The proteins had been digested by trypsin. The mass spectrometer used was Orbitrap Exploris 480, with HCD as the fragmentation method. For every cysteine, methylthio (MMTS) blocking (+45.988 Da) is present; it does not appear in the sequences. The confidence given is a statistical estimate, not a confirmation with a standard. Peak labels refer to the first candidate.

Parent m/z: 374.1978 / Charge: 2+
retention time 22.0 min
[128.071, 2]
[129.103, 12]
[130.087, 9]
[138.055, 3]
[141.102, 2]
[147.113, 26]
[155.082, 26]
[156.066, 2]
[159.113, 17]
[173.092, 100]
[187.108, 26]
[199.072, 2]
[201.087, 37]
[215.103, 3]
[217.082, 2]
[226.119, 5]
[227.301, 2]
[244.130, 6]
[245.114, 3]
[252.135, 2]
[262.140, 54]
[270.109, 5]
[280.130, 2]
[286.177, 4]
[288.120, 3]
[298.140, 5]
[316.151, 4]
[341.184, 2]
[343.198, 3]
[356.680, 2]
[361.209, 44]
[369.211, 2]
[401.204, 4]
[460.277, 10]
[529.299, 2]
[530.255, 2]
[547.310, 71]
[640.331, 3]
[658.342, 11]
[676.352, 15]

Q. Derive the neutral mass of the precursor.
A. 746.381 Da, i.e. (m/z − 1.00728) × 2.

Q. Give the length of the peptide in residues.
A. 7 amino acid residues.

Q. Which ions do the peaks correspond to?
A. 129.103 -> y1-H2O, 130.087 -> y1-NH3, 147.113 -> y1, 159.113 -> SV-CO internal, 173.092 -> a2, 187.108 -> SV internal, 199.072 -> ES-H2O internal, 201.087 -> b2, 215.103 -> VD internal, 217.082 -> ES internal, 244.130 -> y2-H2O, 245.114 -> y2-NH3, 262.140 -> y2, 270.109 -> b3-H2O, 286.177 -> SVV internal, 288.120 -> b3, 298.140 -> ESV-H2O internal, 316.151 -> ESV internal, 343.198 -> y3-H2O, 361.209 -> y3, 401.204 -> SVVD internal, 460.277 -> y4, 529.299 -> y5-H2O, 547.310 -> y5, 658.342 -> y6-H2O, 676.352 -> y6

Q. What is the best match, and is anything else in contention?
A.
* AESVVDK (99%)

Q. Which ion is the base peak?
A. Peak at m/z 173.092, assigned a2: the first 2 residues (AE), charge 1+, minus CO.

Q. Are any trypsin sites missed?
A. No site was missed.